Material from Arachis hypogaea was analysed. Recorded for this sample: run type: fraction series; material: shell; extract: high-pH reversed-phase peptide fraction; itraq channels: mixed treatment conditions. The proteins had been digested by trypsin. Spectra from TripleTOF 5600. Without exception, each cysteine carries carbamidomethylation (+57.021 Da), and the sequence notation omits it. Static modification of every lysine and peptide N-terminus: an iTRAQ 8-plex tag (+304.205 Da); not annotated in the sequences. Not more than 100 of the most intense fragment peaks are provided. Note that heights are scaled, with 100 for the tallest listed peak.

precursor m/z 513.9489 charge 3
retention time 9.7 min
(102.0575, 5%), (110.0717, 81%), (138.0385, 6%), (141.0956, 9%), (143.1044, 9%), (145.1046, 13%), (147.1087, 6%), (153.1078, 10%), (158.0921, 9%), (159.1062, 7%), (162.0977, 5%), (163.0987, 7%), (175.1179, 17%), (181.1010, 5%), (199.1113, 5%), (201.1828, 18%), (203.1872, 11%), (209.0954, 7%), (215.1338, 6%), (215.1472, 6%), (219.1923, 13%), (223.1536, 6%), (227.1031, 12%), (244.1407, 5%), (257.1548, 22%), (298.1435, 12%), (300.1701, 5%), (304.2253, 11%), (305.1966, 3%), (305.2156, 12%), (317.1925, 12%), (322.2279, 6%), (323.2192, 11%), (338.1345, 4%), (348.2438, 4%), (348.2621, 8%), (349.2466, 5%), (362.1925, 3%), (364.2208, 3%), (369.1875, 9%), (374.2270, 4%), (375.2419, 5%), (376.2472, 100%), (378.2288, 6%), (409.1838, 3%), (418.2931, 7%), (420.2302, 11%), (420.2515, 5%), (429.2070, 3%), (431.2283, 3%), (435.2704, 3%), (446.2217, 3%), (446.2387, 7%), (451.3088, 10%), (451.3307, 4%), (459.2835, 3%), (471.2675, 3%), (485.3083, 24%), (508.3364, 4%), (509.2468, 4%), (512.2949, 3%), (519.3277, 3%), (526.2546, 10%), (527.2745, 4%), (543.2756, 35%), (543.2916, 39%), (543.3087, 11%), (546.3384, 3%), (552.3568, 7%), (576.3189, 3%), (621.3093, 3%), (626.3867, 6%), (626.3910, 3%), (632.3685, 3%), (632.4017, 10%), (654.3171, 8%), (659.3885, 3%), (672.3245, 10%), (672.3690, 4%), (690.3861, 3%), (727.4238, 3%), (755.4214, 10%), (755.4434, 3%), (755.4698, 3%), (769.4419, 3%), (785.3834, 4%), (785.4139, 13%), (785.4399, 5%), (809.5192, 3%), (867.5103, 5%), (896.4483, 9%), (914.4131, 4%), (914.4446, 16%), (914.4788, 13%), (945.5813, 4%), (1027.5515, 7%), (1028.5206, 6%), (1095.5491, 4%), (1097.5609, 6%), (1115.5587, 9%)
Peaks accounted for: 175.1179 y1 +R, 317.1925 y3 +AA, 446.2387 y4 +E, 543.2916 y5 +P, 672.3245 y6 +E, 785.4139 y7 +I, 914.4446 y8 +E, 1027.5515 y9 +I, 376.2472 b1 +A, 257.1548 b2^2 +H, 626.3910 b3 +I, 755.4434 b4 +E, 378.2288 b4^2, 158.0921 y1-17, 300.1701 y3-17, 429.2070 y4-17, 526.2546 y5-17, 654.3171 y6-18, 896.4483 y8-18, 485.3083 a2, 227.1031 int. EP, 110.0717 H immonium
Proposed sequence: AHIEIEPEAAR [very strong]
Mods: only the fixed ones
Molecular formula: C60[13C]7H110N19[15N]O21
Monoisotopic mass: 1538.8360 Da
Error: -7.2 ppm
Intensity explained: 45%
Cleavages seen: 9 of 10
Order not fixed by the main ion series: none